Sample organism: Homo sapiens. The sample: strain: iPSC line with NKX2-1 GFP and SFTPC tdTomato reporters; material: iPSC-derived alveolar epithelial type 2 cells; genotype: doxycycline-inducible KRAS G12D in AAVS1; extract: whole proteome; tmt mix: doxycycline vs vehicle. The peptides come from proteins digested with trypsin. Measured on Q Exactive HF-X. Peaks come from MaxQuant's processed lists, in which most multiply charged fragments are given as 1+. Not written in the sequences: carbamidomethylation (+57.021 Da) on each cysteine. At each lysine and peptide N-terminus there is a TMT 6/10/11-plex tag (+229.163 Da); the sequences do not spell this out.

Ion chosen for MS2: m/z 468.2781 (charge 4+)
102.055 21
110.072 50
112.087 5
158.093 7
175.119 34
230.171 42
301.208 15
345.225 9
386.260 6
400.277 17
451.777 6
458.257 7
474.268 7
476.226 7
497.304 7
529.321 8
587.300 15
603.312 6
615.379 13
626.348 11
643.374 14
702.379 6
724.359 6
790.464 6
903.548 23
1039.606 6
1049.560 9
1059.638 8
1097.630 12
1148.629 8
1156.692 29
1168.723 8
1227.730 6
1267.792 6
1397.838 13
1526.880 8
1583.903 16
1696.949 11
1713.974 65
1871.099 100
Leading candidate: RQEAPKVEEGLR
Chance of being right: 99%
PTMs: only the fixed ones
Calculated monoisotopic mass: 1869.0838 Da
Intensity explained: 37%
Cleavages seen: 8 of 11
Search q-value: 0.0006
Source protein: CUE domain-containing protein 1 (CUEDC1, Q9NWM3)
Position in protein: 372-383
Organism: Homo sapiens
Order not fixed by the main ion series: R1-E3, G10-L11
Peak labels: 102.055 E immonium, 112.087 R-NH3 immonium, 158.093 y1-NH3, 175.119 y1, 230.171 tag ion, 345.225 y3, 474.268 y4, 497.304 b2-NH3, 603.312 y5, 615.379 a3, 626.348 b3-NH3, 643.374 b3, 702.379 y6, 1059.638 y7, 1156.692 y8, 1168.723 b6, 1227.730 y9, 1267.792 b7